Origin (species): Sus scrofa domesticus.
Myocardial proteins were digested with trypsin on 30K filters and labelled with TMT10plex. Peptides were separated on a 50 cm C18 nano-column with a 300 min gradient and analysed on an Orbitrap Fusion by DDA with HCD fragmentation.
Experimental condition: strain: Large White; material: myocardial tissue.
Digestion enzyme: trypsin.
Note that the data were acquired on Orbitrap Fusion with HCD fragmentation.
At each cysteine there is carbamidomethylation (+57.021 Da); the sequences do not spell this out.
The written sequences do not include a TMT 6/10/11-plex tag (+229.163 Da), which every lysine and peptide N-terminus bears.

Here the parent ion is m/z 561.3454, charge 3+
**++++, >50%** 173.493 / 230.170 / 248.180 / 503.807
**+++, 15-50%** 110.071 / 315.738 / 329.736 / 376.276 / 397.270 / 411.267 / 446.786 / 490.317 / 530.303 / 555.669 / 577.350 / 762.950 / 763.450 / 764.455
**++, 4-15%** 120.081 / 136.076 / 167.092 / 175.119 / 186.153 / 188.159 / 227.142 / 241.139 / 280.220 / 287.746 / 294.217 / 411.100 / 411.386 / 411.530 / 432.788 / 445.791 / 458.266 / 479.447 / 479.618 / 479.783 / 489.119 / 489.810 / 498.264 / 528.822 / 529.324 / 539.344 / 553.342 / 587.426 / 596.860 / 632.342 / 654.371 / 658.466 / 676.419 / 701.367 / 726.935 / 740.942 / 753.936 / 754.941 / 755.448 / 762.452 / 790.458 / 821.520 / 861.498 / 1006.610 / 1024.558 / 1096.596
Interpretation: KAYANVSNK (99%)
Elemental formula: C67[13C]12H131N16[15N]3O20; Precursor mass error: +0.7 ppm; Intensity explained: 40%; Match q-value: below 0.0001; Measured neutral mass: 1681.014 Da
Assigned peaks: 136.076 imm(Y); 230.170 whole tag; 294.217 b1²⁺; 329.736 b2²⁺; 376.276 y1; 411.267 b3²⁺; 446.786 b4²⁺; 490.317 y2; 503.807 b5²⁺; 553.342 b6²⁺; 555.669 parent-NH3³⁺; 577.350 y3; 587.426 b1; 596.860 b7²⁺; 658.466 b2; 676.419 y4; 790.458 y5; 821.520 b3; 861.498 y6; 1006.610 b5; 1024.558 y7